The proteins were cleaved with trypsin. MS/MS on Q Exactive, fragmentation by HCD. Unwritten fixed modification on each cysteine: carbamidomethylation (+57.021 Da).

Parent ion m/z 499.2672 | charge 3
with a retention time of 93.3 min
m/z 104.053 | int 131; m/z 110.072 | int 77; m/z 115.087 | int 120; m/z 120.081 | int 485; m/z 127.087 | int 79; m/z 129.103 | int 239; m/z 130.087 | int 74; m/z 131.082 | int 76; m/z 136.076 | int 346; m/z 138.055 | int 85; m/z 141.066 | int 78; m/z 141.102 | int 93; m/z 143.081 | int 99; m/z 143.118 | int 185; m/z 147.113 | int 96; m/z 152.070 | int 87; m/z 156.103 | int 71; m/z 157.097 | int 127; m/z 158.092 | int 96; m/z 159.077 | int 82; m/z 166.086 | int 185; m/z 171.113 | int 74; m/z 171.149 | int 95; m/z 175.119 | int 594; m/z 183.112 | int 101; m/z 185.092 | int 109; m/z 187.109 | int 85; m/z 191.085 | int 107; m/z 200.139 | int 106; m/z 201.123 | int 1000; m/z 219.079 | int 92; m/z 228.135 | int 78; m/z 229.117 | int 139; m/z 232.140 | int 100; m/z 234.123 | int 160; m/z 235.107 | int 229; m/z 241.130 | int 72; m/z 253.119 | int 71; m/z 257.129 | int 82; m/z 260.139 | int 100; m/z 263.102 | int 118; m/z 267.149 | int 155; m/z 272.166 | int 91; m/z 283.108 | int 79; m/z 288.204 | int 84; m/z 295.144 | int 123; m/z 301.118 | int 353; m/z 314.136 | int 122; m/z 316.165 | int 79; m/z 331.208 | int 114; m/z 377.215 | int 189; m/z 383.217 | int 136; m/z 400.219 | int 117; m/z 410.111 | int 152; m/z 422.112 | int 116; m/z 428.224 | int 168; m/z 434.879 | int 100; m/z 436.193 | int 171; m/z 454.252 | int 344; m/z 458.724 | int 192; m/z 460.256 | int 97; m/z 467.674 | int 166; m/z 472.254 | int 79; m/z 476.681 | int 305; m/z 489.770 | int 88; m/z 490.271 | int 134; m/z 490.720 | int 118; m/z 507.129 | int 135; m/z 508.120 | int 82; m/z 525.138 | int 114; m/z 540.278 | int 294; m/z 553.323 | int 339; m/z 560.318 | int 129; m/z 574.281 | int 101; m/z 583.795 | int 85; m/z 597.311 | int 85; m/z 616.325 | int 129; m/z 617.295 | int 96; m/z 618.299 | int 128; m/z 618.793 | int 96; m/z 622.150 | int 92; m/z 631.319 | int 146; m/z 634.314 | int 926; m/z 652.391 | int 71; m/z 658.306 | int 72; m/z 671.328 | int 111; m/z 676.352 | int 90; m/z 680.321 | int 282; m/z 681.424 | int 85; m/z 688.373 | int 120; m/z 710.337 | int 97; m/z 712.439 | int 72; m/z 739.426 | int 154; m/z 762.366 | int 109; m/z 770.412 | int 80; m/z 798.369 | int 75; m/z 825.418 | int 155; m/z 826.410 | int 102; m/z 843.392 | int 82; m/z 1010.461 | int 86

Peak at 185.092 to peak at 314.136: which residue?
For a gap of 129.044, the match is glutamate (E), with residue mass 129.043.

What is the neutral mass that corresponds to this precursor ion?
Mass (neutral) 1494.780 Da, computed as (m/z − 1.00728) × 3.

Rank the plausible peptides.
SPEVTGSVSVVAAHR
Confidence: 0.99
Also possible: none

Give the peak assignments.
y(1)	175.119
y(3)	383.217
y(4)	454.252
y(5)	553.323
y(6)	652.391
y(7)	739.426
b(2)	185.092
b(3)	314.136
b(7)	658.306
y(1)-NH3	158.092
a(2)	157.097
immonium H	110.072